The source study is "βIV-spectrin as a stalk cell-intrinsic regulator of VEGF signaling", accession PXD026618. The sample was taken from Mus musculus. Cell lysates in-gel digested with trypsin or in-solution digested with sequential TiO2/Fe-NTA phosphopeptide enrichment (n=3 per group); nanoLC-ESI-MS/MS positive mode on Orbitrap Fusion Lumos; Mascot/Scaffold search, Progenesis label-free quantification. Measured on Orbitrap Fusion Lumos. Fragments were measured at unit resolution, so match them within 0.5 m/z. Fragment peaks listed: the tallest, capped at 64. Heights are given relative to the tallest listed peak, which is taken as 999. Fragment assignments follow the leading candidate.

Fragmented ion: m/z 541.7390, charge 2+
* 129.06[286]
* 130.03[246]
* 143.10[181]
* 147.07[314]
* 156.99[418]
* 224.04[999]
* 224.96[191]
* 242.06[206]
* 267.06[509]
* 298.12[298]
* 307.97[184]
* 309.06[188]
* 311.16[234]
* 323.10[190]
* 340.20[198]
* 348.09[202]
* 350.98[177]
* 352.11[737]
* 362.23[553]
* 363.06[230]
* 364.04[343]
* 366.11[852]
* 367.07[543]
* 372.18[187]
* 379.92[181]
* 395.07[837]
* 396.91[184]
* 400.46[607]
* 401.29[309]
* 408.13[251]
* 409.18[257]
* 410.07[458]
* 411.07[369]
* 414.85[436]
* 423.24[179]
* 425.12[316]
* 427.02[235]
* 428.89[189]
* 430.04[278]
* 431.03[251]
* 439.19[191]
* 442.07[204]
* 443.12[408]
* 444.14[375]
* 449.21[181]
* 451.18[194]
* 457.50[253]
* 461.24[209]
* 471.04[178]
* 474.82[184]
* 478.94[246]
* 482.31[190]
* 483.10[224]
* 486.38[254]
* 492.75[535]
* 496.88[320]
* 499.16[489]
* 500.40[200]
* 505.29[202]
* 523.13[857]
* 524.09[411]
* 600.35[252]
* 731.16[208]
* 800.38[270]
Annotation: y1 +K = 147.07; y4 +GSA = 362.23; y5 +H = 499.16; y6 +T = 600.35; y7 +M = 731.16; y7++ = 366.11; b3 +ALS(ph) = 352.11; b4 +M = 483.10; y1-H2O = 129.06; y8-H3PO4 = 800.38; a2 = 156.99; prec-H3PO4++ = 492.75
Peptide call: ALS(ph)MTHGSAK
Posterior probability: 99%
PTMs: phosphorylation on S3; Chemical formula: C41H72N13O17PS; Theoretical neutral mass: 1081.4627 Da; Precursor error: +0.6 ppm; Intensity explained: 25%; From protein: Sodium-dependent phosphate transporter 2 (Slc20a2, Q80UP8); Residues the ladder does not order: A1-S3, G7-A9